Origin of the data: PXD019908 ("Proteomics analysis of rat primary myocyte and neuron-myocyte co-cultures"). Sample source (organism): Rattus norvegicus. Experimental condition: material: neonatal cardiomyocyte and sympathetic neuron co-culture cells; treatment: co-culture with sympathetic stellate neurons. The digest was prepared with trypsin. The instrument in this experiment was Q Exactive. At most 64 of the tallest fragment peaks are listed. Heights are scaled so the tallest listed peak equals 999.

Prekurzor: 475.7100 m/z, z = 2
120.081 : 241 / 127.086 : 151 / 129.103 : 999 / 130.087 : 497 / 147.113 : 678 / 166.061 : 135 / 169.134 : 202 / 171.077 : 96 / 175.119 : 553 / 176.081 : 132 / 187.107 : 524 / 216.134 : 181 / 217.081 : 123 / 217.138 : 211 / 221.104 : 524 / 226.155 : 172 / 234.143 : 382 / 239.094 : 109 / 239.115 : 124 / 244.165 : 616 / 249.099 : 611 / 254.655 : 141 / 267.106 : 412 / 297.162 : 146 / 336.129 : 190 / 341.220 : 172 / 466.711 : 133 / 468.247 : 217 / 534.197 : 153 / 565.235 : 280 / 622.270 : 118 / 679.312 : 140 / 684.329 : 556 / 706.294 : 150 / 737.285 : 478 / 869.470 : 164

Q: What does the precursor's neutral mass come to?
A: Result 949.405 Da; calc: (m/z − 1.00728) × 2.

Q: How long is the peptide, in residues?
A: The peptide has 8 residues.

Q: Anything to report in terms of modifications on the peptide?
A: None.

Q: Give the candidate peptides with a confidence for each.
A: EHSESFSK
Estimated probability: 0.90

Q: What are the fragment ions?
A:
120.081	Imm-F
129.103	y1-H2O
130.087	y1-NH3
147.113	y1
216.134	y2-H2O
234.143	y2
239.115	a2
249.099	b2-H2O
267.106	b2
336.129	b3-H2O
466.711	p-H2O 2+
468.247	y4
684.329	y6